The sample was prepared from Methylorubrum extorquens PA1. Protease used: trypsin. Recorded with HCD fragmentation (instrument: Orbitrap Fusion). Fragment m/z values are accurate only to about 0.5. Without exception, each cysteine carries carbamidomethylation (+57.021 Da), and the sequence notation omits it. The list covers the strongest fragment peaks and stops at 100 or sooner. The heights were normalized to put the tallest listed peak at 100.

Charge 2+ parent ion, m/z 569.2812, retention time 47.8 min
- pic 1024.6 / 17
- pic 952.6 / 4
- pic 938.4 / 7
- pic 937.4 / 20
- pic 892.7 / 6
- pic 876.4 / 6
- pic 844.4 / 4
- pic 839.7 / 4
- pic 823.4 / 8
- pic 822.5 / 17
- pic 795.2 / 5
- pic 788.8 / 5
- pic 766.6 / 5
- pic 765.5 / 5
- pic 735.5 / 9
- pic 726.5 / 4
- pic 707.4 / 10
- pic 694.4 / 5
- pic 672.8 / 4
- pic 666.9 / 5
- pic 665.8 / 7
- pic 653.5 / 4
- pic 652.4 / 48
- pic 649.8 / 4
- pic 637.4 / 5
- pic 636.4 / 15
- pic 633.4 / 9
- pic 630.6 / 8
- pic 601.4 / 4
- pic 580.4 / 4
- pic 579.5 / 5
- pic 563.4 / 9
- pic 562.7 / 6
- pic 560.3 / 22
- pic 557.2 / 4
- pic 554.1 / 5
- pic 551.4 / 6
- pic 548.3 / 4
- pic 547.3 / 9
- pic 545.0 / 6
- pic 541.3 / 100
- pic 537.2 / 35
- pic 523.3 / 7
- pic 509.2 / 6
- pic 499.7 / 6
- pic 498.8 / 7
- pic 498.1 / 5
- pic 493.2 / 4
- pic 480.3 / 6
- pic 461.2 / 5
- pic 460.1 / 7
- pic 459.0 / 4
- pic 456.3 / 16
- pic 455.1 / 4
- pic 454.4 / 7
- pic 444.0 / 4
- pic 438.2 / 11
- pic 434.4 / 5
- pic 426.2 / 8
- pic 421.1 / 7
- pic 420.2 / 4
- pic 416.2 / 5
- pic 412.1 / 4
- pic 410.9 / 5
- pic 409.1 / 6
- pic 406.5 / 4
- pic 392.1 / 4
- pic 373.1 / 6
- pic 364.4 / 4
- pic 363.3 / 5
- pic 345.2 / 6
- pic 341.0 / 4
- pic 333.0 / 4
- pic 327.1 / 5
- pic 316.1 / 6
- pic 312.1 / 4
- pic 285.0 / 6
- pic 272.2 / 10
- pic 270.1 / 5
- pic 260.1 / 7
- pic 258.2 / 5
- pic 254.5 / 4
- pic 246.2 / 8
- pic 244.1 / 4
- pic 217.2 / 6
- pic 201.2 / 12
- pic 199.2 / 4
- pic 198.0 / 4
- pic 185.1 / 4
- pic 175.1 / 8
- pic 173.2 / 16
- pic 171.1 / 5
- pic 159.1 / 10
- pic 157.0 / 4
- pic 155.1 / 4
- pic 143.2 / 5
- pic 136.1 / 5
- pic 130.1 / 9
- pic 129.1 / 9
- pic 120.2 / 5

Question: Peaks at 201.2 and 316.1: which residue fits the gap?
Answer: For a gap of 114.9, the match is aspartate (D), with residue mass 115.0.

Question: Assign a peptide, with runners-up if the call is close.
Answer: LSDGLDGSFAR
P(correct): 99%

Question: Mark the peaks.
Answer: 173.2 [a_2] | 175.1 [y_1] | 201.2 [b_2] | 246.2 [y_2] | 316.1 [b_3] | 345.2 [a_4] | 373.1 [b_4] | 480.3 [y_4] | 537.2 [y_5] | 560.3 [p-H2O++] | 601.4 [b_6] | 652.4 [y_6] | 653.5 [y_6 isotope] | 822.5 [y_8] | 823.4 [y_8 isotope] | 937.4 [y_9] | 938.4 [y_9 isotope] | 1024.6 [y_10]